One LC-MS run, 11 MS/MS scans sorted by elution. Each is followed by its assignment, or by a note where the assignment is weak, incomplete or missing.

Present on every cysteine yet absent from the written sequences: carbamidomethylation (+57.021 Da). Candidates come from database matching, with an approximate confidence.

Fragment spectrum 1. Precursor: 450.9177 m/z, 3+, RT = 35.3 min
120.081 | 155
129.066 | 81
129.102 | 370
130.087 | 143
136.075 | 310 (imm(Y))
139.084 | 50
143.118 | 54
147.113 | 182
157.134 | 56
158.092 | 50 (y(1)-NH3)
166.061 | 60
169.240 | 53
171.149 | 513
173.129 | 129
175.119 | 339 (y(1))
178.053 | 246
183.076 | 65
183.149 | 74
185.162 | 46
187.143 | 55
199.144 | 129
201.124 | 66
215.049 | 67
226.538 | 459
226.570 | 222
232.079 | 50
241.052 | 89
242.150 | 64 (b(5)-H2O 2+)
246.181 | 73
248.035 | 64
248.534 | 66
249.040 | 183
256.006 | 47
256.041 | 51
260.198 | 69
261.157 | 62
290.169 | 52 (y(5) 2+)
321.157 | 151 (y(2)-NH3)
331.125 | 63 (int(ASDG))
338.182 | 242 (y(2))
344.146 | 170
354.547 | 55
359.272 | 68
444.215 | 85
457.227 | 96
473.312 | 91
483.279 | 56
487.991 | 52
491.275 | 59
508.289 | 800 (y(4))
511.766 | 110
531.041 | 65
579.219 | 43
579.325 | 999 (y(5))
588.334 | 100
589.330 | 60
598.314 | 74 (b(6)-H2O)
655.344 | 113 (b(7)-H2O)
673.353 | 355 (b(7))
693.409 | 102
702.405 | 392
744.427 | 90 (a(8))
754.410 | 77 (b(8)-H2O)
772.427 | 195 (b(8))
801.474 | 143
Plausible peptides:
#1 KTLASDGVAGLYR (prob. 90%)
Precursor mass error: +0.7 ppm
Explained intensity: 41%

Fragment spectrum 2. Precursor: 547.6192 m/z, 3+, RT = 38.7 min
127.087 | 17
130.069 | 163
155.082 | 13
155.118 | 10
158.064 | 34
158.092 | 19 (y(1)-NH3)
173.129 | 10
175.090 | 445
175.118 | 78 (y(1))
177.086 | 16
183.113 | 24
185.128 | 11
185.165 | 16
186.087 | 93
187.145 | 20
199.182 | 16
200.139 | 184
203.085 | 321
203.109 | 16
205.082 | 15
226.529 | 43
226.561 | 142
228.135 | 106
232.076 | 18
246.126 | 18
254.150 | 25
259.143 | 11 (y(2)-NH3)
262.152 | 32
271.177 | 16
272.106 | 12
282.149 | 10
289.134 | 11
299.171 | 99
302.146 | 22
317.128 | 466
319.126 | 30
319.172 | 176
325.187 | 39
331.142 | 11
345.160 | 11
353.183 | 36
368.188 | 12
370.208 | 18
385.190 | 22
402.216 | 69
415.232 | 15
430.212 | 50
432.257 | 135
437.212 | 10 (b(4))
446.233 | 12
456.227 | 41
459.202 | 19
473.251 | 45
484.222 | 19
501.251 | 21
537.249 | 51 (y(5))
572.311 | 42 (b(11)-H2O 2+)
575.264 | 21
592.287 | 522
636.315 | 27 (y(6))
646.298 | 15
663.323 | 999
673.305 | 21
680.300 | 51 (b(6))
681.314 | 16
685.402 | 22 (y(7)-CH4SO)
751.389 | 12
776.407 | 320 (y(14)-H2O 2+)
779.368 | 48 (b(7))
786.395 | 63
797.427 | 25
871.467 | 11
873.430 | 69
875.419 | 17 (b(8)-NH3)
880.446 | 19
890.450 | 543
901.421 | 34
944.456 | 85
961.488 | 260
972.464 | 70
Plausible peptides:
#1 AHEVNEVILVGGM[+15.9949]TR (prob. 90%)
Precursor mass error: +0.4 ppm
Explained intensity: 10%
Apparently also in the isolation window: MANLACIGSR (2+, m/z 546.77): 203.09 [b(2)]; 262.15 [y(2)]; 317.13 [b(3)]; 319.17 [y(3)]; 430.21 [b(4)]; 432.26 [y(4)]; 501.25 [b(5)]; 592.29 [y(5)]; 663.32 [y(6)]; 890.45 [y(8)]; 961.49 [y(9)]

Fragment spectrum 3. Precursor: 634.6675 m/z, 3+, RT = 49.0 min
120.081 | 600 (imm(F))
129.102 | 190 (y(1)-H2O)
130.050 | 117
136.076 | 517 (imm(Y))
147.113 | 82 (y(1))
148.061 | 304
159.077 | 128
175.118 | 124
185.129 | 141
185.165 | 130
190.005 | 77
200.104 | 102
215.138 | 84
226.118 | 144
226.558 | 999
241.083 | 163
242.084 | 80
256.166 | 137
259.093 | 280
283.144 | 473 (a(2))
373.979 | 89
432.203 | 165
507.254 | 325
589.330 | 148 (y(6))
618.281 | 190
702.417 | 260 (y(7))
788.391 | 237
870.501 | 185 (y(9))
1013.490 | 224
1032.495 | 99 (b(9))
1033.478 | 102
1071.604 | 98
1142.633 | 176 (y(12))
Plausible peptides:
#1 FYAQLHASNPALLNSAGK (prob. 90%)
Precursor mass error: +0.6 ppm
Explained intensity: 38%

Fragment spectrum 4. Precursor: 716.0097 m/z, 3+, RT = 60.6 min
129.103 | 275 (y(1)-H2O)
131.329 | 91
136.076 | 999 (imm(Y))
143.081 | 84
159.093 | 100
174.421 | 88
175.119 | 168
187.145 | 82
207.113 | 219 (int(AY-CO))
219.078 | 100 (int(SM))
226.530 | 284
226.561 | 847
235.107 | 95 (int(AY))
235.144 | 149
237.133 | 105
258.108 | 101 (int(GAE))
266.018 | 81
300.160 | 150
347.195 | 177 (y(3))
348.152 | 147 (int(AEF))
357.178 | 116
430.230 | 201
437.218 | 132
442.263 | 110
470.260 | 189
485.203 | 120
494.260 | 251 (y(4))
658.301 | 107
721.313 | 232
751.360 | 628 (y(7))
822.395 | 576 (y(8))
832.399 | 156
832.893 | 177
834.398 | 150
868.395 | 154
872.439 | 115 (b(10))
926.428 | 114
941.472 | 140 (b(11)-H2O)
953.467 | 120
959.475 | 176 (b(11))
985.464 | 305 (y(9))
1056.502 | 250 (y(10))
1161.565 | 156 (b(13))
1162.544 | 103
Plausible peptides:
#1 AKDGAGSATLSMAYAGAEFAEK (prob. 90%)
Precursor mass error: +1.1 ppm
Explained intensity: 52%

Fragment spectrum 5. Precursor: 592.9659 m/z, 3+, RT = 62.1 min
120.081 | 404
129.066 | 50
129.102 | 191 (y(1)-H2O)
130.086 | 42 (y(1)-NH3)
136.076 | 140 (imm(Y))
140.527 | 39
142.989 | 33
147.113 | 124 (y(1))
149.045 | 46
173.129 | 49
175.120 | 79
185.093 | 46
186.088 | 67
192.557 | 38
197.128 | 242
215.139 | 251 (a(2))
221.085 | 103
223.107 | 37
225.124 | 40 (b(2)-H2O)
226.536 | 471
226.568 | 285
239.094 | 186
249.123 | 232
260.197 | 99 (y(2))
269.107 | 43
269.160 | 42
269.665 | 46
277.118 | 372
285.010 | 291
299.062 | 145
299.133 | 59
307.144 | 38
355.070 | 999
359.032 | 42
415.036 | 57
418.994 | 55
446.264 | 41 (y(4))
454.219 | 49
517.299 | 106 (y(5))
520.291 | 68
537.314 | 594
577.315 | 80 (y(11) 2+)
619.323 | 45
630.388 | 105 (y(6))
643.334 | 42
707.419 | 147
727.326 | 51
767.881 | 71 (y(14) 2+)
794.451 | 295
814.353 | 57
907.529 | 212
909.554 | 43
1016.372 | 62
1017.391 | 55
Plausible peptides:
#1 EISYMHSEGILAGELK (prob. 90%)
Precursor mass error: -0.3 ppm
Explained intensity: 17%

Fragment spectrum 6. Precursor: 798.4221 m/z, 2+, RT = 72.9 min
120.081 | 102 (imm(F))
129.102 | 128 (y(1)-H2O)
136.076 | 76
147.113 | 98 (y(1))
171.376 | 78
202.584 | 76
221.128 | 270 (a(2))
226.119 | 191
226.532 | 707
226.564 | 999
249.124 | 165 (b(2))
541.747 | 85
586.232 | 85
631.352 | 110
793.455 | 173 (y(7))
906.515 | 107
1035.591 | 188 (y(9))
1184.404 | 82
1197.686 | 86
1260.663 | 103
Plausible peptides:
#1 TFSPQEISSM[+15.9949]VLIK (prob. 90%)
Precursor mass error: +1.3 ppm
Explained intensity: 29%

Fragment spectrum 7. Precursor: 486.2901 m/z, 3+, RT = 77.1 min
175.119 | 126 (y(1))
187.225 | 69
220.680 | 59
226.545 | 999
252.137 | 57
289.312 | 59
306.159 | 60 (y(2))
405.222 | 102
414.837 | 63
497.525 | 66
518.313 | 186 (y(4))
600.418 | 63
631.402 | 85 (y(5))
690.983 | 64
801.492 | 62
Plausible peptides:
#1 KDLIINEILVMR (prob. 90%)
Precursor mass error: +0.1 ppm
Explained intensity: 22%

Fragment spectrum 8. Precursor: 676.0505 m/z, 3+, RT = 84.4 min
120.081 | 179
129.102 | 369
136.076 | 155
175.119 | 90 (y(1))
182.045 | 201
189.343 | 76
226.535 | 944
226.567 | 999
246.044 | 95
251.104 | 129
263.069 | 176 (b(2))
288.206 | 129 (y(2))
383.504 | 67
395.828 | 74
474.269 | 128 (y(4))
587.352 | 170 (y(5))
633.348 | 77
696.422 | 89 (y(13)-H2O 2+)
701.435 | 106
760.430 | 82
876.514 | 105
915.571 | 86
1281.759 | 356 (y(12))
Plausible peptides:
#1 DM[+15.9949]AGLLKPQAATLLIGEIR (prob. 90%)
Precursor mass error: +0.2 ppm
Explained intensity: 23%

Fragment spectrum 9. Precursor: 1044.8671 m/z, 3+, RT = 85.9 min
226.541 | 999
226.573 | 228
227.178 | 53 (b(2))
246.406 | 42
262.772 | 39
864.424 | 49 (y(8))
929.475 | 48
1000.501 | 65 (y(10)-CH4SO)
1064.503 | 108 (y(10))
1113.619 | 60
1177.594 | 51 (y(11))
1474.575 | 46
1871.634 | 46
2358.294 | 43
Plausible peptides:
#1 IIVKIENQQGVDNFDEILAETDGVM[+15.9949]VAR (prob. 60%)

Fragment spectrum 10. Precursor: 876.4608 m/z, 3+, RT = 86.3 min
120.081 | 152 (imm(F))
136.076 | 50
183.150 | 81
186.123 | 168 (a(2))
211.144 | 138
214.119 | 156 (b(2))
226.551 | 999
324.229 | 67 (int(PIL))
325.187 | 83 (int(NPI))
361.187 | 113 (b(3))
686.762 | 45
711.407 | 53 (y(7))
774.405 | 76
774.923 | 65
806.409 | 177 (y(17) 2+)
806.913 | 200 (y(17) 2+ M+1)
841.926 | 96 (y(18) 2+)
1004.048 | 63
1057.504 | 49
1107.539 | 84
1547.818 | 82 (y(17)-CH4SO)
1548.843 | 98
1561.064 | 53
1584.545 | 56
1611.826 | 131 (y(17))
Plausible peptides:
#1 NVFFNPILAPGGGATEM[+15.9949]AISVGLHAK (prob. 60%)

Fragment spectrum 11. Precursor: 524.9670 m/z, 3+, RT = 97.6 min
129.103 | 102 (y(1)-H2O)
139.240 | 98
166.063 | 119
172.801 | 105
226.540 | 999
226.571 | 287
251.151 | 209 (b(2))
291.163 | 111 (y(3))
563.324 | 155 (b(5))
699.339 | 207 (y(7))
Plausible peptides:
#1 LHVNVVVIGHVDSGK (prob. 90%)
Precursor mass error: +0.5 ppm
Explained intensity: 33%

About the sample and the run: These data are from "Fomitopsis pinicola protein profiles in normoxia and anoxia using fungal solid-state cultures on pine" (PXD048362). Sample source (organism): Fomitopsis pinicola. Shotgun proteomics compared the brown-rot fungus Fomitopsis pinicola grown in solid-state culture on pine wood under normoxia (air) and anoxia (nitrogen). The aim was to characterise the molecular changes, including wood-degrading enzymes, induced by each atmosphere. For digestion, trypsin was used. The mass spectrometer was Orbitrap Exploris 480.